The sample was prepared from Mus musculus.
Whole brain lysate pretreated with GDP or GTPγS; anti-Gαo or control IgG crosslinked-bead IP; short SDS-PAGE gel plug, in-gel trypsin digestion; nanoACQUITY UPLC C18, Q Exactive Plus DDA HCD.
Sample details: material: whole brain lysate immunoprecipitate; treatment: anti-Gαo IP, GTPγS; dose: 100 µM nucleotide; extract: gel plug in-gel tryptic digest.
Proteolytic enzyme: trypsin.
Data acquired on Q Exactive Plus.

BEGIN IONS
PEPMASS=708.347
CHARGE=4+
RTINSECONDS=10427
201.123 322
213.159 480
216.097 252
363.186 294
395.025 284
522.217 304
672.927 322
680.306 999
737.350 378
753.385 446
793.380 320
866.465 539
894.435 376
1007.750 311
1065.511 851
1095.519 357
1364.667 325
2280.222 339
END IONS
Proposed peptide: DLEEHIISAGLADMVAAAETITTDSEK, 0.90
Calculated mass: 2829.3590 Da; Explained intensity: 60%; Bonds covered: 7 of 26; From protein: Cullin-5 (Cul5, Q9D5V5); Organism: Mus musculus
Fragment annotation: 201.12: a2 | 216.10: internal SAG | 363.19: y3 | 680.31: y6 | 737.35: b6 | 793.38: y7 | 894.44: y8 | 1065.51: b10 | 1095.52: y22-NH3++ | 1364.67: b13